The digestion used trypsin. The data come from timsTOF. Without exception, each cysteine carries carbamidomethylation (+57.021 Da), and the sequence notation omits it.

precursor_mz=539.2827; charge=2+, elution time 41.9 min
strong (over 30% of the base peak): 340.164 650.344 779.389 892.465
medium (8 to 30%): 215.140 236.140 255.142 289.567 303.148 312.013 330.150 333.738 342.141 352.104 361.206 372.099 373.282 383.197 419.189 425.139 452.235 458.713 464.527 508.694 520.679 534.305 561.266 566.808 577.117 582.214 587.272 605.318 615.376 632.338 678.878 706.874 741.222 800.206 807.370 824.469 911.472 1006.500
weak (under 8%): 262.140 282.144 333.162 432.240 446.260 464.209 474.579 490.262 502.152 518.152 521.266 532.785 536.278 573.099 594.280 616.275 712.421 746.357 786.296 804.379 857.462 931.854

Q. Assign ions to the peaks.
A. 262.140 = y2 +DK, 361.206 = y3 +V, 432.240 = y4 +A, 650.344 = y6 +AF, 779.389 = y7 +E, 892.465 = y8 +L, 1006.500 = y9 +N, 632.338 = y6-H2O, 282.144 = b3-NH3, 419.189 = EAFA internal

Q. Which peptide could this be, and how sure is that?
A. {"ANLEAFAVDK": 0.99}

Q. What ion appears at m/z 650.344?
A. m/z 650.344 is y6: the last 6 residues (AFAVDK), charge 1+.

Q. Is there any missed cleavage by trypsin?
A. Missed sites: 0.

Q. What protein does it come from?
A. Kinesin-like protein (KIF5B, A0A3Q1MXL6), residues 412 to 421.

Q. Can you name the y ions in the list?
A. y2, y3, y4, y6, y7, y8 and y9.